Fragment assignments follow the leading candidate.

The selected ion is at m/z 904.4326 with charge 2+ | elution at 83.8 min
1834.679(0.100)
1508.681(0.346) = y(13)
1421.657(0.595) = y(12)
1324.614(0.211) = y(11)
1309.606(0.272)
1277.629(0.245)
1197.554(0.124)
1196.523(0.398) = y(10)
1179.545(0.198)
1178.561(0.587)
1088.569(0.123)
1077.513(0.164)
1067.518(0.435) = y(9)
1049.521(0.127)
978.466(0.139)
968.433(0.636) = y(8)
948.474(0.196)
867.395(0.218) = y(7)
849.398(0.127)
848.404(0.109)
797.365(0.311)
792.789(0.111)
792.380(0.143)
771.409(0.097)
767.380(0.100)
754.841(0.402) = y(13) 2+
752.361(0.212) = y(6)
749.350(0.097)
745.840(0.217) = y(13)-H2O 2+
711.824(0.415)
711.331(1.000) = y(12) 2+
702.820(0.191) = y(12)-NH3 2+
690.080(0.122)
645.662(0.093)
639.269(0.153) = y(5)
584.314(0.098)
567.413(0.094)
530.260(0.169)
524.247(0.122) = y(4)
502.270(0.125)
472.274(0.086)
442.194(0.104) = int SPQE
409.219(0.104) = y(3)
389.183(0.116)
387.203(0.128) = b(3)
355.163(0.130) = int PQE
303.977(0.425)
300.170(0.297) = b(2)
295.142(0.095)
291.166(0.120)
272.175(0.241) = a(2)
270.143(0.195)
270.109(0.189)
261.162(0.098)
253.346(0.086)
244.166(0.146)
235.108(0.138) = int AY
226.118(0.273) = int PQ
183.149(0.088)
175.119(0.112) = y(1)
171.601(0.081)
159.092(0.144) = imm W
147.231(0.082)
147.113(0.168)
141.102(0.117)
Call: LWSPQEVTDLDDAYR, secure
Formula: C80H118N20O28
Monoisotopic mass: 1806.8424 Da
Share of listed intensity explained: 51%
Cleavages seen: 12 of 14
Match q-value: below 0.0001
Source protein: Beta-hexosaminidase (HEXB, H7BWW2)
Organism: Bos taurus
Precursor neutral mass: 1806.851 Da
Order taken from the database: L1-W2, A13-Y14

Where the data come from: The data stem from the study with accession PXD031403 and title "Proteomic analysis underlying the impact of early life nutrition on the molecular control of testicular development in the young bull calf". Species: Bos taurus. Sample conditions: material: testes parenchyma. Proteolysis was carried out with trypsin. Which instrument and fragmentation? Q Exactive and HCD.